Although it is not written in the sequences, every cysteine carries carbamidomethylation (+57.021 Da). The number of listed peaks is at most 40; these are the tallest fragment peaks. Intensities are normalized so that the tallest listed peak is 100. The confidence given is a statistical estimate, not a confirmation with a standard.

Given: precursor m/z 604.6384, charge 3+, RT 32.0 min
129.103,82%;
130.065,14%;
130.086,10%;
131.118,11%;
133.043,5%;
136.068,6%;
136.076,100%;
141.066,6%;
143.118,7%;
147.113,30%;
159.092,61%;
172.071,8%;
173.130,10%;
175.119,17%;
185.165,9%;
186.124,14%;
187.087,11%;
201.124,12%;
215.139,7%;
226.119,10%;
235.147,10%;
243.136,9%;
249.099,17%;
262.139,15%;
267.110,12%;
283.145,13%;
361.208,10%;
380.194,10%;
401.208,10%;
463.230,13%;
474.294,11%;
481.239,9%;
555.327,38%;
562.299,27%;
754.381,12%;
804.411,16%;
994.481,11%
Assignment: EHLTVWGNANSEIVDK 0.99
Calculated monoisotopic mass: 1810.8850 Da; Precursor error: +4.6 ppm; Cleavages seen: 8 of 15; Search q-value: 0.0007; Taxon: Mus musculus; Precursor neutral mass: 1810.893 Da
What each peak is:
m/z 129.103: y1-H2O+
m/z 130.086: y1-NH3+
m/z 147.113: y1+
m/z 159.092: imm(W)
m/z 249.099: b2-H2O+
m/z 262.139: y2+
m/z 267.110: b2+
m/z 361.208: y3+
m/z 380.194: b3+
m/z 463.230: b4-H2O+
m/z 474.294: y4+
m/z 481.239: b4+
m/z 562.299: b5-H2O+
m/z 804.411: y7+

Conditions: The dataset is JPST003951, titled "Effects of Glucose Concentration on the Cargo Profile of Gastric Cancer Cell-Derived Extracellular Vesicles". The sample is from Mus musculus. Conditions of this sample: strain: GAN-KP gastric cancer cells; material: extracellular vesicles from conditioned medium. The protease here was trypsin. Note that the instrument was Q Exactive.